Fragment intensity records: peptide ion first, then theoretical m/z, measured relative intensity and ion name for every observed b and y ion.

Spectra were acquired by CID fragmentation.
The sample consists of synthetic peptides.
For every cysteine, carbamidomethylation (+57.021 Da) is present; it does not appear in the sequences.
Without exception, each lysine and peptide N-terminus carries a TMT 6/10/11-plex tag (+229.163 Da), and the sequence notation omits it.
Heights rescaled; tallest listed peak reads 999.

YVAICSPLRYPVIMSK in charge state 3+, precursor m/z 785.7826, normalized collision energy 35
376.28	122	y1
393.23	364	b1
452.28	13	y6²⁺
463.31	230	y2
492.30	270	b2
533.81	27	y7²⁺
563.34	378	b3
594.35	297	y3
611.86	40	y8²⁺
645.37	607	b9²⁺
668.40	13	y9²⁺
676.42	243	b4
707.43	283	y4
716.93	175	y10²⁺
726.90	135	b10²⁺
760.45	243	y11²⁺
775.42	135	b11²⁺
806.50	54	y5
824.96	149	b12²⁺
836.45	149	b5
840.46	405	y12²⁺
881.50	243	b13²⁺
897.00	391	y13²⁺
903.55	675	y6
923.49	257	b6
932.52	864	y14²⁺
947.02	175	b14²⁺
982.06	999	y15²⁺
990.54	108	b15²⁺
1066.62	297	y7
1133.62	54	b8
1222.72	13	y8
1452.79	27	b10
1761.99	13	b13
1893.03	13	b14

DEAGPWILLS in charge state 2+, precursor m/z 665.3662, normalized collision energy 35
332.22	143	y3
885.43	143	b6
998.51	999	b7
1111.60	571	b8

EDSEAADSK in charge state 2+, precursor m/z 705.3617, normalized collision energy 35
359.21	80	b1
376.28	170	y1
425.23	10	y6²⁺
463.31	999	y2
474.24	470	b2
561.27	60	b3
578.33	120	y3
649.37	120	y4
690.31	320	b4
720.41	170	y5
761.35	120	b5
832.39	130	b6
849.45	80	y6
936.48	450	y7
947.42	919	b7
1034.45	50	b8
1051.51	100	y8

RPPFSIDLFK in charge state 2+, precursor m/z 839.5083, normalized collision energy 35
376.28	200	y1
386.27	380	b1
464.28	10	b6²⁺
521.80	80	b7²⁺
523.34	100	y2
578.34	20	b8²⁺
636.43	999	y3
646.88	160	y9²⁺
651.87	20	b9²⁺
727.45	20	b4
751.46	110	y4
814.48	20	b5
864.54	20	y5
927.56	40	b6
951.57	30	y6
1042.59	949	b7
1098.64	30	y7
1155.67	30	b8
1195.69	20	y8
1292.75	779	y9
1302.74	120	b9

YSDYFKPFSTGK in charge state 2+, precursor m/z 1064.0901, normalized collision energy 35
376.28	30	y1
393.23	40	b1
433.30	80	y2
480.27	40	b2
534.34	80	y3
595.29	480	b3
611.88	70	y7²⁺
621.38	100	y4
631.84	30	b6²⁺
685.42	40	y8²⁺
753.91	20	b8²⁺
758.36	120	b4
766.95	719	y9²⁺
768.45	80	y5
797.42	30	b9²⁺
824.46	30	y10²⁺
847.95	40	b10²⁺
865.50	999	y6
867.98	100	y11²⁺
905.42	140	b5
1222.76	140	y7
1262.68	589	b6
1359.73	10	b7
1369.82	90	y8
1506.80	60	b8
1532.89	340	y9
1593.84	20	b9
1647.91	30	y10
1694.88	20	b10
1734.95	70	y11
1751.90	20	b11

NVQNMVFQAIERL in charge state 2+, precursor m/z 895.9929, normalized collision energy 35
288.20	30	y2
344.21	100	b1
365.22	10	y6²⁺
417.25	20	y3
443.28	90	b2
488.28	10	y8²⁺
530.33	30	y4
553.80	20	y9²⁺
571.34	80	b3
601.37	80	y5
610.83	10	y10²⁺
674.86	40	y11²⁺
685.38	110	b4
724.39	210	y12²⁺
729.43	80	y6
816.42	250	b5
830.45	999	b12²⁺
876.49	160	y7
915.49	170	b6
975.56	70	y8
1062.56	80	b7
1106.60	60	y9
1190.62	60	b8
1220.65	130	y10
1261.66	60	b9
1348.70	130	y11
1374.74	40	b10
1447.77	160	y12
1503.78	60	b11

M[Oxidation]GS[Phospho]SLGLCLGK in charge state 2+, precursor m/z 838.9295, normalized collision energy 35
376.28	689	y1
377.21	230	b1
433.30	320	y2
434.23	170	b2
438.76	310	y6²⁺
495.30	20	y7²⁺
538.82	40	y8²⁺
546.38	240	y3
601.23	50	b3
650.83	180	y10²⁺
688.26	150	b4
706.41	529	y4
801.34	360	b5
819.50	220	y5
858.36	80	b6
876.52	529	y6
971.45	180	b7
989.60	170	y7
1076.63	999	y8
1131.48	60	b8
1243.63	30	y9
1244.56	130	b9
1300.65	100	y10
1301.58	250	b10

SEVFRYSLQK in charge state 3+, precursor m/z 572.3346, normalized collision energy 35
317.20	91	b1
376.28	772	y1
424.75	500	b5²⁺
446.24	500	b2
504.33	818	y2
506.28	136	b6²⁺
512.31	91	y6²⁺
545.31	636	b3
549.79	908	b7²⁺
585.85	136	y7²⁺
606.33	136	b8²⁺
617.42	363	y3
635.38	999	y8²⁺
670.36	409	b9²⁺
692.38	318	b4
699.90	318	y9²⁺
704.45	454	y4
867.51	454	y5